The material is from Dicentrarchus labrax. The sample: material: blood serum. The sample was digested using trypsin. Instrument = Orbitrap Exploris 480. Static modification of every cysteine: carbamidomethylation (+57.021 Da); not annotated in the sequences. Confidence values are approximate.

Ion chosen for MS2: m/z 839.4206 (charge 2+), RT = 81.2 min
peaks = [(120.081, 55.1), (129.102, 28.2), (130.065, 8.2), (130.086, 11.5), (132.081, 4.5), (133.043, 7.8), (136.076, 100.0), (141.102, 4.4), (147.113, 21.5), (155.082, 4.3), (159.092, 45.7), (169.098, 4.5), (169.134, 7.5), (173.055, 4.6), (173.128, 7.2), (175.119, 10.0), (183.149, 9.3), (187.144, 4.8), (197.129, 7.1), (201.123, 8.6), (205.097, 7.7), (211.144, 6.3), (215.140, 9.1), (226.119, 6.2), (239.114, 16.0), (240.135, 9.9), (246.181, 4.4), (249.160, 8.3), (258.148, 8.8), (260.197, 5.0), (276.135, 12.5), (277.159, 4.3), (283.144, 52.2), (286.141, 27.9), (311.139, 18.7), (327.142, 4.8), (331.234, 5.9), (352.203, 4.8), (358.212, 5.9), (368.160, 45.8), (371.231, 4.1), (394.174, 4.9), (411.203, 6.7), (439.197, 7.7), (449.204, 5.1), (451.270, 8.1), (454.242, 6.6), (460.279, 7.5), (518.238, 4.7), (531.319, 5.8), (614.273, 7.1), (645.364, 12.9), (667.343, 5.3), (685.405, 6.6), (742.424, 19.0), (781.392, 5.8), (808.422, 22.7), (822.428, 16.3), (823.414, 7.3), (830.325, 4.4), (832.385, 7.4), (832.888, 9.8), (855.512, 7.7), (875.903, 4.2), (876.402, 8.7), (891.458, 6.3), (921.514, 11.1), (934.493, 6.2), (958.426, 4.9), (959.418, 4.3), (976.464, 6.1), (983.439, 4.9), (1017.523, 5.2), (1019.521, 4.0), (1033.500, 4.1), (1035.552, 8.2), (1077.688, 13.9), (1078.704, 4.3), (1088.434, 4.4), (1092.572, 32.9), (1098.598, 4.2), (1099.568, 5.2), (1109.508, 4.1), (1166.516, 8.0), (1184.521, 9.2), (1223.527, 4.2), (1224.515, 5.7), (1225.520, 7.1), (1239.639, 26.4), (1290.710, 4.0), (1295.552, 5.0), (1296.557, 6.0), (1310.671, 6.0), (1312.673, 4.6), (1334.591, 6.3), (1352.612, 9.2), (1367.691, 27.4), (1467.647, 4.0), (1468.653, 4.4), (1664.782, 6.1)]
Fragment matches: 147.113 is y1, 260.197 is y2, 331.234 is y3, 460.279 is y4, 531.319 is y5, 645.364 is y6, 808.422 is y7, 921.514 is y8, 1035.552 is y9, 1092.572 is y10, 1239.639 is y11, 1310.671 is y12, 1367.691 is y13, 311.139 is b2, 368.160 is b3, 439.197 is b4, 129.102 is y1-H2O, 130.086 is y1-NH3, 1017.523 is y9-H2O, 283.144 is a2, 411.203 is a4, 205.097 is internal-FG, 276.135 is internal-FGA, 120.081 is immonium F, 136.076 is immonium Y
Best match: YFGAFGNLYNAEAIK
Estimated probability: 0.99
Other possibilities: none
Elemental formula: C80H112N18O22; Error: +4.0 ppm; Backbone bonds with an ion: 13 of 14; Species: Dicentrarchus labrax